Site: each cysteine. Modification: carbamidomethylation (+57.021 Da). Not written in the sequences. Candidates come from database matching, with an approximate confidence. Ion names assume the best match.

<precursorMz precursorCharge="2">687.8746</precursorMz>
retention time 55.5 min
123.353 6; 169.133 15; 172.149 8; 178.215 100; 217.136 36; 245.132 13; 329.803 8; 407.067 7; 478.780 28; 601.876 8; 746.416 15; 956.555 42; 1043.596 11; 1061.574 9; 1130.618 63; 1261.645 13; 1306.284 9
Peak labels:
746.416,y5
956.555,y7 +PL
478.780,y7 2+
1130.618,y9 +SS
245.132,b2 +IM
217.136,a2
Possible sequences: {"IMSSPLSK[GG]ELR": "99%"}
Modified residues: a diglycine remnant of ubiquitin on K8
Monoisotopic mass: 1373.7337 Da
Precursor mass error: +0.7 ppm
Share of listed intensity explained: 50%
Backbone bonds with an ion: 3 of 10

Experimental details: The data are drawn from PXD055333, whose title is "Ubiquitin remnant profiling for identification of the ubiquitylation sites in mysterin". Sample from Homo sapiens. The protein sample was treated with trypsin for digestion. Measured on Orbitrap Fusion Lumos (HCD).